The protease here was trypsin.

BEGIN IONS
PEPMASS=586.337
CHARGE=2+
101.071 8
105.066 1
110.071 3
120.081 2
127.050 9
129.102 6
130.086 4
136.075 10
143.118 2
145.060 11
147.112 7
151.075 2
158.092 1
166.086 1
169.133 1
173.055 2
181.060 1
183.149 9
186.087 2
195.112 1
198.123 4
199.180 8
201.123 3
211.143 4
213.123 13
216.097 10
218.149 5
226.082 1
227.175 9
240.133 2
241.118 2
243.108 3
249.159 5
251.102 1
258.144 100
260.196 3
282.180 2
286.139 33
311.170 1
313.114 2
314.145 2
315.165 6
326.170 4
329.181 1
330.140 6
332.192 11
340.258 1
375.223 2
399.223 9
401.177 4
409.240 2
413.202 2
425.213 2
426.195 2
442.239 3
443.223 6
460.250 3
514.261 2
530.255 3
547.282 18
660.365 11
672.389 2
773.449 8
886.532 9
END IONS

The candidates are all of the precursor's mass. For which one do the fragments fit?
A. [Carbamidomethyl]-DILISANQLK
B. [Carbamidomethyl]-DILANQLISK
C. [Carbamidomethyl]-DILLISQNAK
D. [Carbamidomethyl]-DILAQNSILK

Option C: [Carbamidomethyl]-DILLISQNAK. Matched b and y ion counts: 8 for A, 6 for B, 11 for C and 7 for D.

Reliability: highly likely
Labelled peaks: 147.112 [y1], 218.149 [y2], 332.192 [y3], 460.250 [y4], 547.282 [y5], 660.365 [y6], 773.449 [y7], 886.532 [y8], 173.055 [b1], 286.139 [b2], 399.223 [b3], 129.102 [y1-H2O], 130.086 [y1-NH3], 201.123 [y2-NH3], 315.165 [y3-NH3], 442.239 [y4-H2O], 443.223 [y4-NH3], 530.255 [y5-NH3], 145.060 [a1], 258.144 [a2], 158.092 [int(NA-CO)], 186.087 [int(NA)], 199.180 [int(IL-CO)], 216.097 [int(SQ)], 227.175 [int(IL)], 243.108 [int(QN)], 311.170 [int(ISQ-H2O)], 314.145 [int(QNA)], 329.181 [int(ISQ)], 330.140 [int(SQN)], 340.258 [int(ILL)], 401.177 [int(SQNA)], 101.071 [immonium Q]